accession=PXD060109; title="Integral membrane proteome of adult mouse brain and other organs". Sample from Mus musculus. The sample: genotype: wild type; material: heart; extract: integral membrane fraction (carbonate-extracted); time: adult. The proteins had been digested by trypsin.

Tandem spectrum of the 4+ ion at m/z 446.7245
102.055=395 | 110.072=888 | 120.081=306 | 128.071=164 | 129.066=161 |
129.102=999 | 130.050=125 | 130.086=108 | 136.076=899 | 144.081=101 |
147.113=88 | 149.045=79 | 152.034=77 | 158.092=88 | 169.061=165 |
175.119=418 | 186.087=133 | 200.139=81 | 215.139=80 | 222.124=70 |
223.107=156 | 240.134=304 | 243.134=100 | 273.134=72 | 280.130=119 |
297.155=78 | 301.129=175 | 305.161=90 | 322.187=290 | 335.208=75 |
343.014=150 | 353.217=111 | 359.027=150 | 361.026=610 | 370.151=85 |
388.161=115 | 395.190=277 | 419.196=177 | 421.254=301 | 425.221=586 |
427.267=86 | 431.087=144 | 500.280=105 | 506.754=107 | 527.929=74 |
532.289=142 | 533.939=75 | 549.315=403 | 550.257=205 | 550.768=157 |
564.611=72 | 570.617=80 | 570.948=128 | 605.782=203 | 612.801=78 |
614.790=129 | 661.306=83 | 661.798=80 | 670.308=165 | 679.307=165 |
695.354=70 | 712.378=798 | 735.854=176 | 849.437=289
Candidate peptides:
1. GQKLEESYHYQVFR, probability 99%
Elemental formula: C81H118N22O24
Precursor mass error: -0.0 ppm
Matched intensity: 59%
Bond coverage: 11 of 13
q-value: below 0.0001
Source protein: Spectrin alpha chain, erythrocytic 1 (Spta1, P08032)
Position in protein: 45-58
Order taken from the database: G1-Q2, E6-S7
Peak annotations: 102.055 -> imm E | 110.072 -> imm H | 120.081 -> imm F | 136.076 -> imm Y | 158.092 -> a2 | 169.061 -> b2-NH3 | 175.119 -> y1 | 186.087 -> b2 | 215.139 -> int(LE-CO) | 243.134 -> int(LE) | 273.134 -> int(YH-CO) | 297.155 -> b3-NH3 | 301.129 -> int(YH) | 305.161 -> y2-NH3 | 322.187 -> y2 | 370.151 -> int(SYH-H2O) | 388.161 -> int(SYH) | 421.254 -> y3 | 425.221 -> y6++ | 427.267 -> b4 | 506.754 -> y7++ | 532.289 -> y4-NH3 | 549.315 -> y4 | 605.782 -> y9-H2O++ | 614.790 -> y9++ | 670.308 -> y10-H2O++ | 679.307 -> y10++ | 695.354 -> y5-NH3 | 712.378 -> y5 | 735.854 -> y11++ | 849.437 -> y6